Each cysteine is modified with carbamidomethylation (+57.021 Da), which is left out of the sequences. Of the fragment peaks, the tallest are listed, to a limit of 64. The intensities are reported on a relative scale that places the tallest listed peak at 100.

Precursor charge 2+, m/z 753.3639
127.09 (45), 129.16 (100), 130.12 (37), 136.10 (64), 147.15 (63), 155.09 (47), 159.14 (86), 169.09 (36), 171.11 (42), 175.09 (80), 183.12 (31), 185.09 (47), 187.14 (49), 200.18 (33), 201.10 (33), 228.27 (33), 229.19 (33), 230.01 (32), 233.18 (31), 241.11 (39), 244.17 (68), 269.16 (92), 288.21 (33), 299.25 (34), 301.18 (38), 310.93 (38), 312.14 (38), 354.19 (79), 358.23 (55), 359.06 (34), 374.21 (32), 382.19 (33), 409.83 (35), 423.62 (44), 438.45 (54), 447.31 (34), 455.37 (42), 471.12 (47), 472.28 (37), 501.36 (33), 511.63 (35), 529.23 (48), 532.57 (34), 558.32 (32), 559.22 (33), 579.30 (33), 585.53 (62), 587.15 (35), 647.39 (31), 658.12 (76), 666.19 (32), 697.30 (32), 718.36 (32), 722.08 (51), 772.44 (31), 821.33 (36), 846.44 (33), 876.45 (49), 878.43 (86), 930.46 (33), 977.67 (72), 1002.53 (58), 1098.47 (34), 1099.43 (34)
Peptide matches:
1. GPNLM[+15.9949]VGYWNNPK (high)
Modifications: oxidation on M5 | Elemental formula: C68H100N18O19S | Theoretical neutral mass: 1504.7133 Da | Intensity explained: 31%
Ions assigned: a2 127.09; y1-H2O 129.16; imm(Y) 136.10; y1 147.15; b2 155.09; imm(W) 159.14; a3 241.11; y2 244.17; b3 269.16; y3 358.23; b4 382.19; y4 472.28; b5 529.23; y6 821.33; y7 878.43

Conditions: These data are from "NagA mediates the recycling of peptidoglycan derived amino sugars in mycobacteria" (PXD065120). The origin of the sample is Mycolicibacterium smegmatis. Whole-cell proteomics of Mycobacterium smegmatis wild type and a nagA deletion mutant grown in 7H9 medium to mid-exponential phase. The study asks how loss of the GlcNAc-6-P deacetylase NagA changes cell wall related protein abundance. The sample: material: whole cells; medium: Middlebrook 7H9; time: mid-exponential phase (OD600 0.8); genotype: nagA deletion mutant. Proteins were cut into peptides with trypsin. Measured on Orbitrap Fusion. Fragment m/z values are accurate only to about 0.5.